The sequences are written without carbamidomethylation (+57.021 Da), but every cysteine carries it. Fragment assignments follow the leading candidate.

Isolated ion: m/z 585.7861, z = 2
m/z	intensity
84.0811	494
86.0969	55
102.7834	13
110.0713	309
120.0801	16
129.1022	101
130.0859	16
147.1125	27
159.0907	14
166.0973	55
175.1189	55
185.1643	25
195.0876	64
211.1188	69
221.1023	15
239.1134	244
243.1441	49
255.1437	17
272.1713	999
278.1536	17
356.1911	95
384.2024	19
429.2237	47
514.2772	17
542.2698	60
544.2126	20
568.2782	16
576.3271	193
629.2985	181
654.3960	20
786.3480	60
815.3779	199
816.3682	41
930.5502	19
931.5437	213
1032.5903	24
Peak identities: y1 +R 175.1189; y2 +P 272.1713; y6 629.2985; y7 +W 815.3779; b2 +[+42.0106]-AK[+114.0429] 356.1911; b3 +W 542.2698; y2-NH3 255.1437; a3 514.2772; int. K[+114.0429]W 429.2237; imm. W 159.0907
Leading candidate: [+42.0106]-AK[+114.0429]WGQGDPR (confident)
Modifications: acetylation on the N-terminus and a diglycine remnant of ubiquitin on K2
Formula: C50H75N17O16
Calculated monoisotopic mass: 1169.5578 Da
Mass error: -0.1 ppm
Explained intensity: 43%
Source protein: Activator of 90 kDa heat shock protein ATPase homolog 2 (Ahsa2, Q8N9S3)
Observed mass: 1169.558 Da
Order taken from the database: A1-K2, G4-D7

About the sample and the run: The origin of the sample is Mus musculus. Enzyme used for proteolysis: trypsin. Instrument used: Q Exactive. Fragmentation used: HCD.